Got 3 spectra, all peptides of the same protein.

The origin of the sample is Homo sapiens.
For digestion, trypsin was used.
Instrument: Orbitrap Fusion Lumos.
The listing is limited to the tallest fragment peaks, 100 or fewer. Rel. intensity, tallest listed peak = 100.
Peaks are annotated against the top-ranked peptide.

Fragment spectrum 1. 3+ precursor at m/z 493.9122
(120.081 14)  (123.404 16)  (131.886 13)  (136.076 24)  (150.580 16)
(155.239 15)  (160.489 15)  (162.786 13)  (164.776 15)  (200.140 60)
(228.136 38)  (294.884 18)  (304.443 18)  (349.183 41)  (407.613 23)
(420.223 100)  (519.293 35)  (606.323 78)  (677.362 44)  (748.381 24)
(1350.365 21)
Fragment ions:
349.183,y3
420.223,y4
519.293,y5
606.323,y6
677.362,y7
228.136,b2
200.140,a2
Sequences that fit:
1) NLSVSC(+57.02)AAASVASSR [confident, 99%]

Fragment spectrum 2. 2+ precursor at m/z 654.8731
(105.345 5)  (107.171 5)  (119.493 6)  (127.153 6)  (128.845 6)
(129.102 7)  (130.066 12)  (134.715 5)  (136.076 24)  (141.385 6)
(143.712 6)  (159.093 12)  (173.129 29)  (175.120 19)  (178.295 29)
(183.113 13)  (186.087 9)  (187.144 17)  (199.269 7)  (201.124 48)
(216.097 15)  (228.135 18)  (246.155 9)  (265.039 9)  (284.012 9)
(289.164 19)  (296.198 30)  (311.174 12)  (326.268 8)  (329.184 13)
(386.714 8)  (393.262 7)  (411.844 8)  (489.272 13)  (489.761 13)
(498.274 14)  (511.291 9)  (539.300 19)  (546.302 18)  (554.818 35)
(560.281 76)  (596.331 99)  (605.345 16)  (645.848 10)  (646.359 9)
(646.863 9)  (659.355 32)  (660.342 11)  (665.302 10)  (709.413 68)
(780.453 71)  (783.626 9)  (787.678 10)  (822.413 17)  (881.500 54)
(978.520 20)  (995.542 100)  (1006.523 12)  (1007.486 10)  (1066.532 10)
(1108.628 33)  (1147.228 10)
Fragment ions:
175.120,y1
289.164,y2
596.331,y5
709.413,y6
780.453,y7
881.500,y8
995.542,y9
498.274,y9^2
1108.628,y10
554.818,y10^2
605.345,y11^2
201.124,b2
978.520,y9-17
489.272,y9-18^2
489.761,y9-17^2
546.302,y10-17^2
183.113,b2-18
296.198,b3-18
511.291,b5-18
173.129,a2
646.359,precursor-17^2
216.097,int NT
228.135,int IN
311.174,int TIN-18
329.184,int TIN
646.863,precursor-17^2 isotope
Sequences that fit:
1) VTINTAIGHINR [confident, 99%]

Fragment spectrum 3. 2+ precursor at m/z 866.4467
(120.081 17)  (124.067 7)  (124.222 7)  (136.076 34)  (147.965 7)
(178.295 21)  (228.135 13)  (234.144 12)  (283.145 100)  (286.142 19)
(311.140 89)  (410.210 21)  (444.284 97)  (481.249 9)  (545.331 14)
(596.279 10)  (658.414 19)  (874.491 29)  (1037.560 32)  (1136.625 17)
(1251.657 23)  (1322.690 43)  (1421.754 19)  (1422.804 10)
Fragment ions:
234.144,y2
444.284,y4
545.331,y5
658.414,y6
874.491,y8
1037.560,y9
1136.625,y10
1251.657,y11
1322.690,y12
1421.754,y13
311.140,b2
410.210,b3
481.249,b4
596.279,b5
283.145,a2
286.142,int VAD
120.081,imm F
136.076,imm Y
Sequences that fit:
1) FYVADVYTDLTPLSK [confident, 99%]

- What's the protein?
  Endoribonuclease Dicer (DICER1, Q9UPY3).